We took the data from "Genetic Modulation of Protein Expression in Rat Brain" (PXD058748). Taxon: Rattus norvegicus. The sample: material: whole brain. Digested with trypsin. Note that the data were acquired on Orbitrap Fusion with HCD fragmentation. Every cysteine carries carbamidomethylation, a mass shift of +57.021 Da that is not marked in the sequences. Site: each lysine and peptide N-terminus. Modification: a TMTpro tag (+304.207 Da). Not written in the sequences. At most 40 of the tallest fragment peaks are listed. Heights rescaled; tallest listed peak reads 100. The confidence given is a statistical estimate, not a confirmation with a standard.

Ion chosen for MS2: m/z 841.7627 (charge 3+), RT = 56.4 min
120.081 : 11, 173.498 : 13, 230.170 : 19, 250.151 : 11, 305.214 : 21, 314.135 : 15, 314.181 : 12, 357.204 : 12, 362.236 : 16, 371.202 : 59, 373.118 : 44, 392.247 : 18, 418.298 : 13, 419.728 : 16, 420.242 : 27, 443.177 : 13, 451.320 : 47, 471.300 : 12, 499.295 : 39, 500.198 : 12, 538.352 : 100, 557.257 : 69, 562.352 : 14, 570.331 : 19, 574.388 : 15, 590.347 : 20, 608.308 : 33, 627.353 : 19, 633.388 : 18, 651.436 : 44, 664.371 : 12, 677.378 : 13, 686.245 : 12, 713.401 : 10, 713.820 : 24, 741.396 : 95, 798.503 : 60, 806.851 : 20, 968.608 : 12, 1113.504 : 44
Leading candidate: GHAGNPCDPTDEGIFISK
Probability: 0.99
Lower-ranked matches: n/a
PTMs: only the fixed ones | Molecular formula: C97[13C]14H173N25[15N]4O35S | Bonds covered: 14 of 17 | Protein: Scribble planar cell polarity protein (Scrib, A0ABK0LKA1) | Protein positions: 1105-1122 | Organism: Rattus norvegicus | Order not shown by the fragments: C7-D8, P9-D11
Explained peaks: 120.08 -> immonium F | 250.15 -> b2²⁺ | 305.21 -> whole tag | 314.14 -> int. DPT | 314.18 -> b4²⁺ | 362.24 -> b1 | 371.20 -> b5²⁺ | 373.12 -> int. PCD | 419.73 -> b6²⁺ | 443.18 -> int. PTDE | 451.32 -> y1 | 471.30 -> a2 | 499.30 -> b2 | 500.20 -> int. PTDEG | 538.35 -> y2 | 557.26 -> b8²⁺ | 570.33 -> b3 | 627.35 -> b4 | 651.44 -> y3 | 686.25 -> int. PCDPTD | 713.40 -> a5 | 713.82 -> b11²⁺ | 741.40 -> b5 | 798.50 -> y4 | 806.85 -> b13²⁺ | 968.61 -> y6 | 1113.50 -> b8